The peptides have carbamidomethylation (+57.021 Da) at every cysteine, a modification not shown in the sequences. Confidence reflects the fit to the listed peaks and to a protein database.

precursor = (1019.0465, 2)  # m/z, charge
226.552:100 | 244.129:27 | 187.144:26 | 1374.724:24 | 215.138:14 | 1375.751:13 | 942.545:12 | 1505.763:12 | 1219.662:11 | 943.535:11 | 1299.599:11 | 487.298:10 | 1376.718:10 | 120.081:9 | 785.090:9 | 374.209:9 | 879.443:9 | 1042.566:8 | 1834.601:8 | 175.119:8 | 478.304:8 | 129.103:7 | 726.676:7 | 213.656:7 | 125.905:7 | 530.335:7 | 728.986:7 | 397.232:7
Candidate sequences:
1. TILGFMGVEDFQVILAQR (very likely, 90%)
Mods: none
Calculated monoisotopic mass: 2036.0765 Da
Mass error: +1.0 ppm
Measured neutral mass: 2036.078 Da
Fragment annotation:
226.552:100 unknown | 244.129:27 unknown | 187.144:26 a2 | 1374.724:24 y12 | 215.138:14 b2 | 1375.751:13 unknown | 942.545:12 unknown | 1505.763:12 y13 | 1219.662:11 unknown | 943.535:11 unknown | 1299.599:11 unknown | 487.298:10 y4 | 1376.718:10 unknown | 120.081:9 F immonium | 785.090:9 unknown | 374.209:9 y3 | 879.443:9 unknown | 1042.566:8 unknown | 1834.601:8 unknown | 175.119:8 y1 | 478.304:8 unknown | 129.103:7 unknown | 726.676:7 unknown | 213.656:7 unknown | 125.905:7 unknown | 530.335:7 unknown | 728.986:7 unknown | 397.232:7 unknown

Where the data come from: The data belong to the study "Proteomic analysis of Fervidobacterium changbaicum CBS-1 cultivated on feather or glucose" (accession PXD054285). The sample was obtained from Fervidobacterium changbaicum. Bead-beating protein extraction, short SDS-PAGE migration, single band excision, cysteine alkylation, trypsin digestion; Exploris 480 data-dependent acquisition, label-free spectral counting. Recorded for this sample: strain: CBS-1; genome: CP026721. Protein digestion was performed with trypsin. Data acquired on Orbitrap Exploris 480.